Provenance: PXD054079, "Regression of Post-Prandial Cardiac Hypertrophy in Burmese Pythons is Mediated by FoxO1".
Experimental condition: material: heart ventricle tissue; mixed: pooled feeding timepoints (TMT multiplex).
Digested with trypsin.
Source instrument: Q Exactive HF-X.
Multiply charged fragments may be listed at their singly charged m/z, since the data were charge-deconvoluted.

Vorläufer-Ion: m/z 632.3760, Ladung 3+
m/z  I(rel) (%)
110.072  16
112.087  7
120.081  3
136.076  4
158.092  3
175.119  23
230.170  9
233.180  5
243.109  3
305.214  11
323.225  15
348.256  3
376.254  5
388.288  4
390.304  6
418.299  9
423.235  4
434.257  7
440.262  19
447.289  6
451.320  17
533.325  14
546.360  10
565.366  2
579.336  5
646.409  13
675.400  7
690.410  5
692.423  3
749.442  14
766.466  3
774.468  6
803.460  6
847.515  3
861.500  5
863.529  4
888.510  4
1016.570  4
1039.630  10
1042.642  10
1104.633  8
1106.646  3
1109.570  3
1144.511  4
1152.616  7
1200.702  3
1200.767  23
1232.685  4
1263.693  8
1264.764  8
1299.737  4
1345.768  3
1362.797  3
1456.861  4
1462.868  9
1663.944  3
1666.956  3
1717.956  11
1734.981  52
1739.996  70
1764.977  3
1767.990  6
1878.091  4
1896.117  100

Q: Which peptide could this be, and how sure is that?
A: [+304.2071]-EVLQNQLGIRPPAR (99%)

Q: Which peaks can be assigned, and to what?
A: {"112.087": "R-NH3 immonium", "158.092": "y1-NH3", "175.119": "y1", "305.214": "cleaved tag", "423.235": "y4-NH3", "434.257": "b1", "440.262": "y4", "533.325": "b2", "579.336": "y5-NH3", "646.409": "b3", "692.423": "y6-NH3", "749.442": "y7-NH3", "766.466": "y7", "774.468": "b4", "888.510": "b5", "1016.570": "b6", "1104.633": "y10-NH3", "1232.685": "y11-NH3", "1345.768": "y12-NH3", "1362.797": "y12"}

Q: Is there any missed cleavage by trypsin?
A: Zero missed sites.

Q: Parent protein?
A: E3 ubiquitin-protein ligase HUWE1 (HUWE1, A0A9F5J1J0), residues 3058 to 3071.

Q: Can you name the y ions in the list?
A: y1, y4, y7 and y12.

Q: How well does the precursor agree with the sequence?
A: m/z (calc) = 632.3764; error = -0.6 ppm.